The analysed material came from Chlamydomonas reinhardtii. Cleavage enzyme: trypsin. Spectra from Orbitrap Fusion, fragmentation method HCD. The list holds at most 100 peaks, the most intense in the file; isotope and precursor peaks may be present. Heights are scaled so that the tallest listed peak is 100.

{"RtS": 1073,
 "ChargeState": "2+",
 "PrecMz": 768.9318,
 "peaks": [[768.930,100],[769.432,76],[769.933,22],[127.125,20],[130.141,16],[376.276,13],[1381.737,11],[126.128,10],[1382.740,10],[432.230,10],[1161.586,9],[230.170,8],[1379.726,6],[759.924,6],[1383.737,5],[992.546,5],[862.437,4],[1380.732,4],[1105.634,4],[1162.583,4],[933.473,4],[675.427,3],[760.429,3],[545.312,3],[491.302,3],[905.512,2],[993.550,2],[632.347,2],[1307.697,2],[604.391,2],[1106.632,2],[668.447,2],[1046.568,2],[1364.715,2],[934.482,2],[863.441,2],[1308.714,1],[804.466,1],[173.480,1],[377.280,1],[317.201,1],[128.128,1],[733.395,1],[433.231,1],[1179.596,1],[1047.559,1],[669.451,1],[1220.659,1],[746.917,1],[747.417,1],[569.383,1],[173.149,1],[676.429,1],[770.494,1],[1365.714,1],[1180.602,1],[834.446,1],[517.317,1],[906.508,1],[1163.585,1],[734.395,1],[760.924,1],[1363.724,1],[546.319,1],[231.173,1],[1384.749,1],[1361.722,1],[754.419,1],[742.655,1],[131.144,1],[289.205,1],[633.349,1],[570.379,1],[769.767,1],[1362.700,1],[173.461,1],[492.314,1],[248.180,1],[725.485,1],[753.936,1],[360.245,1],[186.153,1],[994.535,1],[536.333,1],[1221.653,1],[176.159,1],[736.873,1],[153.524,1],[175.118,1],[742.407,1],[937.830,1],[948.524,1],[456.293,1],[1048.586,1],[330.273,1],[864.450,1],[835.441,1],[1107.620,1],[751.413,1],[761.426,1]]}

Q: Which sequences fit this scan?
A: (tmt)-SDISTEALDK(tmt)
Reliability: confident
Other candidates: none found

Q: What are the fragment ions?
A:
mz,ion
126.13,reporter
127.13,reporter
128.13,reporter
130.14,reporter
131.14,reporter
230.17,cleaved tag
231.17,cleaved tag isotope
289.21,a1
317.20,b1
376.28,y1
377.28,y1 isotope
432.23,b2
433.23,b2 isotope
491.30,y2
517.32,a3
545.31,b3
546.32,b3 isotope
604.39,y3
632.35,b4
633.35,b4 isotope
675.43,y4
676.43,y4 isotope
733.40,b5
734.40,b5 isotope
759.92,precursor-H2O²⁺
760.43,precursor-H2O²⁺ isotope
768.93,precursor²⁺
769.43,precursor²⁺ isotope
769.93,precursor²⁺ 2nd isotope
804.47,y5
834.45,a6
862.44,b6
863.44,b6 isotope
864.45,b6 2nd isotope
905.51,y6
906.51,y6 isotope
933.47,b7
934.48,b7 isotope
992.55,y7
993.55,y7 isotope
1046.57,b8
1105.63,y8
1106.63,y8 isotope
1161.59,b9
1162.58,b9 isotope
1163.59,b9 2nd isotope
1220.66,y9
1221.65,y9 isotope

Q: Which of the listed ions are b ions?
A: b1, b2, b3, b4, b5, b6, b7, b8 and b9.

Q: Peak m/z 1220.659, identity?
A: m/z: 1220.659 | Ion: y9 | Description: the last 9 residues (DISTEALDK), charge 1+

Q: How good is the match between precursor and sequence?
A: Since the calculated m/z is 768.9297, the error works out to +2.7 ppm.